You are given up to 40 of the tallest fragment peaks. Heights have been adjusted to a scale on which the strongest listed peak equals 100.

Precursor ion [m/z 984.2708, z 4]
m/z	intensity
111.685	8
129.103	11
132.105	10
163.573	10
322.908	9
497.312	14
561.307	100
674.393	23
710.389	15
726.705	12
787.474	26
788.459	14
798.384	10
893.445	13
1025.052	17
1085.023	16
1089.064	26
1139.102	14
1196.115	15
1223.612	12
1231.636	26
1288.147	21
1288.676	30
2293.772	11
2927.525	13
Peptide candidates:
#1 VTPEHPVLVDKYLQGEELEVDAIADGETVLIPGIM[+15.9949]K (tentative)
Precursor neutral mass: 3933.054 Da
Fragment matches: 561.307 = y5; 674.393 = y6; 787.474 = y7; 1288.676 = y12; 1089.064 = b19++; 1196.115 = b21++; 1231.636 = b22++; 1288.147 = b23++; 129.103 = y1-H2O; 497.312 = y5-CH4SO

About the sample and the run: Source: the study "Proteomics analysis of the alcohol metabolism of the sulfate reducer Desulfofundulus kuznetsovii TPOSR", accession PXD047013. The sample was prepared from Desulfofundulus sp. TPOSR. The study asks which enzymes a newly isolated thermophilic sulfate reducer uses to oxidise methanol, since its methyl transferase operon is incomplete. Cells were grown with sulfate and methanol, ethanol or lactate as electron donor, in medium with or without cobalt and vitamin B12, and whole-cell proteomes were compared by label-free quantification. Experimental condition: strain: TPOSR (DSM 110707); genome: GCF_011393055.1; material: cells; treatment: lactate (20 mM) as electron donor; time: mid-exponential phase. Peptides were generated by digestion with trypsin. Instrument: Orbitrap Exploris 480; fragmentation: HCD.